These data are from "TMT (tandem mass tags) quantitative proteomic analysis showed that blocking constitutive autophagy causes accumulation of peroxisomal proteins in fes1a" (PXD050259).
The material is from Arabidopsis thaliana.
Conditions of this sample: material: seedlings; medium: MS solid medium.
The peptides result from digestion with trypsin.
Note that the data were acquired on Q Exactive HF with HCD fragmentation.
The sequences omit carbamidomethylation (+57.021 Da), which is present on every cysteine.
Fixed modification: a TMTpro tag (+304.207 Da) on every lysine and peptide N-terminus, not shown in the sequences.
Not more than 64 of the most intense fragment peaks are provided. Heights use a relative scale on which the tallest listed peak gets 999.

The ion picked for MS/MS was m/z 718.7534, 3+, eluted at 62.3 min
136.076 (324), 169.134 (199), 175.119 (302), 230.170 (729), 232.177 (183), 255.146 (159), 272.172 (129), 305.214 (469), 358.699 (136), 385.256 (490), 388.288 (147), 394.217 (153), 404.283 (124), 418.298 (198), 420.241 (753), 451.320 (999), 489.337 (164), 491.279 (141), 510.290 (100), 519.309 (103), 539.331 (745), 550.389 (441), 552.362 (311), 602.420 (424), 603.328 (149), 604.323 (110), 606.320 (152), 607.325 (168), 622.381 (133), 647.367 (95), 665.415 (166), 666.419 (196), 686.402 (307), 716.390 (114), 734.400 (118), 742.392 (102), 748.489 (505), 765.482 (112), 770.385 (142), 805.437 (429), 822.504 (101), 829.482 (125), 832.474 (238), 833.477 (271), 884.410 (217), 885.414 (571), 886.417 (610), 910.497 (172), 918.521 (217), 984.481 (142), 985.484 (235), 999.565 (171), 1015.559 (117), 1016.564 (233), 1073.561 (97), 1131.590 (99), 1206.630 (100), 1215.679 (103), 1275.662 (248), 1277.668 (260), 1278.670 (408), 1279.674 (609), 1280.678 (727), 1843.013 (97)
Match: VDQSALTGESLPVTK via the M+1 peak 0.99
Modified residues: only the fixed ones | Theoretical neutral mass: 2152.2236 Da | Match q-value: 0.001 | Neutral mass: 2153.238 Da (M+1 peak)
Marked peaks:
136.076 324 ?
169.134 199 ?
175.119 302 ?
230.170 729 ?
232.177 183 ?
255.146 159 ?
272.172 129 ?
305.214 469 tag ion
358.699 136 ?
385.256 490 ?
388.288 147 ?
394.217 153 ?
404.283 124 b1
418.298 198 ?
420.241 753 ?
451.320 999 y1
489.337 164 ?
491.279 141 ?
510.290 100 ?
519.309 103 b2
539.331 745 y7²⁺
550.389 441 ?
552.362 311 y2
602.420 424 ?
603.328 149 ?
604.323 110 ?
606.320 152 ?
607.325 168 ?
622.381 133 ?
647.367 95 b3
665.415 166 ?
666.419 196 ?
686.402 307 ?
716.390 114 b4-H2O
734.400 118 b4
742.392 102 ?
748.489 505 y4
765.482 112 ?
770.385 142 ?
805.437 429 b5
822.504 101 ?
829.482 125 ?
832.474 238 ?
833.477 271 ?
884.410 217 ?
885.414 571 ?
886.417 610 ?
910.497 172 ?
918.521 217 b6
984.481 142 ?
985.484 235 ?
999.565 171 ?
1015.559 117 ?
1016.564 233 ?
1073.561 97 ?
1131.590 99 ?
1206.630 100 ?
1215.679 103 ?
1275.662 248 ?
1277.668 260 ?
1278.670 408 ?
1279.674 609 ?
1280.678 727 ?
1843.013 97 ?